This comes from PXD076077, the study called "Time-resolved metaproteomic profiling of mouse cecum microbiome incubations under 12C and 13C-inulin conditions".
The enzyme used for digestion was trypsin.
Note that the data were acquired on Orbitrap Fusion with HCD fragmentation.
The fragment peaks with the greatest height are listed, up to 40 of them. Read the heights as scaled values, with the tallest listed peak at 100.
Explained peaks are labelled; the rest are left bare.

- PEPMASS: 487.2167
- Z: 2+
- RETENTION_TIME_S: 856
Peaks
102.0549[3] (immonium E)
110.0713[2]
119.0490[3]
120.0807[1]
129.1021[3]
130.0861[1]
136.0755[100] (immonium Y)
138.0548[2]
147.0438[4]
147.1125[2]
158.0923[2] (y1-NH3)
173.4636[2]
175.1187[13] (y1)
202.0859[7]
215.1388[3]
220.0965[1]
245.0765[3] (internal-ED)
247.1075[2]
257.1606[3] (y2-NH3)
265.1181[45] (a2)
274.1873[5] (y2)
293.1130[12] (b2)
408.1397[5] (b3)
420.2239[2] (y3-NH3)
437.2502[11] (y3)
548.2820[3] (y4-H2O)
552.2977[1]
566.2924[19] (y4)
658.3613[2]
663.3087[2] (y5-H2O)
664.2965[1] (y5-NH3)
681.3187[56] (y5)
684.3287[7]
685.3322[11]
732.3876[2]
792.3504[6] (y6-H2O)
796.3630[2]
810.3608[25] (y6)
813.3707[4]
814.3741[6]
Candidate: YEDEYVR
Posterior probability: 0.99
Chemical formula: C43H60N10O16
Precursor error: -0.0 ppm
Share of listed intensity explained: 82%
Cleavages seen: 6 of 6
Measured neutral mass: 972.419 Da
Residues whose order the peaks leave open: none